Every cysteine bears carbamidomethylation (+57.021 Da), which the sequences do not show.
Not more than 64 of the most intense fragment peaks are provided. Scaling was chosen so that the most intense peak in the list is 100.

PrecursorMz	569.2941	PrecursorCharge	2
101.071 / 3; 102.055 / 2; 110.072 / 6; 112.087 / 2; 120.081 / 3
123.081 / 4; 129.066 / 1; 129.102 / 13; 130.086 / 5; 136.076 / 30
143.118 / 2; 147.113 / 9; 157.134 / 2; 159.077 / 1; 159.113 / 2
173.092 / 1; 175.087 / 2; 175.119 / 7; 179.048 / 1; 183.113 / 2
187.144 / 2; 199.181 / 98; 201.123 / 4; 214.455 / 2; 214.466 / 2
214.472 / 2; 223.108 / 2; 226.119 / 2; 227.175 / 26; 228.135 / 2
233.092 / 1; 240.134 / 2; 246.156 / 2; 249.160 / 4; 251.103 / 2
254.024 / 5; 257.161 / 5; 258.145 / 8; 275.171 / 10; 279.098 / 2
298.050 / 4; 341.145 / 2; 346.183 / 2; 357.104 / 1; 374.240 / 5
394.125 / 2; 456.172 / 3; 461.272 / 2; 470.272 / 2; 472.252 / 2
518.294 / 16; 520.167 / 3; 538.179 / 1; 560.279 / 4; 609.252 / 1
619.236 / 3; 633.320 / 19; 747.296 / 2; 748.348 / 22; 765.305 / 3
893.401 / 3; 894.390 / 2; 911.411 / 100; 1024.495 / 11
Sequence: IIYDDGSVQK
Posterior probability: 0.99
Chemical formula: C50H80N12O18 | Monoisotopic mass: 1136.5714 Da | Share of listed intensity explained: 80% | Bonds covered: 9 of 9 | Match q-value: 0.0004 | Measured neutral mass: 1136.574 Da | Order not shown by the fragments: none
Ion assignments: {"imm Q": 101.071, "y1-H2O": 129.102, "y1-NH3": 130.086, "imm Y": 136.076, "y1": 147.113, "a2": 199.181, "b2": 227.175, "VQ internal": 228.135, "YD-CO internal": 251.103, "y2-H2O": 257.161, "y2-NH3": 258.145, "y2": 275.171, "YD internal": 279.098, "y3": 374.240, "YDD internal": 394.125, "y4": 461.272, "y5": 518.294, "y6": 633.320, "y7": 748.348, "y8-H2O": 893.401, "y8-NH3": 894.390, "y8": 911.411, "y9": 1024.495}

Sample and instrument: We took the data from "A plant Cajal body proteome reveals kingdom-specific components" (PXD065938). The sample was prepared from Nicotiana benthamiana. Sample details: material: leaf; extract: streptavidin-enriched biotinylated proteins; treatment: biotin labelling; method: Q Exactive HF, top7; pooled peak list. Proteins were subjected to digestion with trypsin. Multiply charged fragments may be listed at their singly charged m/z, since the data were charge-deconvoluted.